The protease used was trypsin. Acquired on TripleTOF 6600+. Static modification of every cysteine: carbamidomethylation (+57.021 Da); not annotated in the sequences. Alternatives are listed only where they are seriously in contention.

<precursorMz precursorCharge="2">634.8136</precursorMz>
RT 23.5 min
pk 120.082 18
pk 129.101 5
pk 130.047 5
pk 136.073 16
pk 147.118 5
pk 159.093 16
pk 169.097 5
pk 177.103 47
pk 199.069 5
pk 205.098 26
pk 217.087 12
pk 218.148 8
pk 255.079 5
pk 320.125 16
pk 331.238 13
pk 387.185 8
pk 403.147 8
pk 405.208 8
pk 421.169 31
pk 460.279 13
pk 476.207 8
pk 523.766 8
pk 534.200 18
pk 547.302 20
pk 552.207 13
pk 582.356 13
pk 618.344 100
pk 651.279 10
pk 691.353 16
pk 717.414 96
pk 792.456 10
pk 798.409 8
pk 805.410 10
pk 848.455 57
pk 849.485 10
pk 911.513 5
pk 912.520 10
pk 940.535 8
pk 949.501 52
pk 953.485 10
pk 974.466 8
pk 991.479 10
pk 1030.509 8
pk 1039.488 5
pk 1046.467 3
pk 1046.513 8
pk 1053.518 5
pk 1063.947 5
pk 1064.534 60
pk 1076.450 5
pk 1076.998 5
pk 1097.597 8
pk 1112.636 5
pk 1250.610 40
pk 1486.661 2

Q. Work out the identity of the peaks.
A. 120.082 is immonium F, 129.101 is y1-18, 177.103 is a2, 205.098 is b2, 218.148 is y2, 320.125 is b3, 331.238 is y3, 387.185 is VASE internal, 421.169 is b4, 460.279 is y4, 523.766 is y10-18(2+), 534.200 is b5-18, 547.302 is y5, 552.207 is b5, 618.344 is y6, 651.279 is b6, 717.414 is y7, 848.455 is y8, 949.501 is y9, 1046.513 is y10-18, 1064.534 is y10

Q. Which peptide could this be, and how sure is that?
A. {"GFDTMVASEIAK": "confident, 99%"}
Likely co-fragmented peptide: ANEKLEILWNTEGVSAK, charge 3, m/z 634.67; its peaks: 805.410 is y8, 911.513 is b8, 991.479 is y9, 1097.597 is b9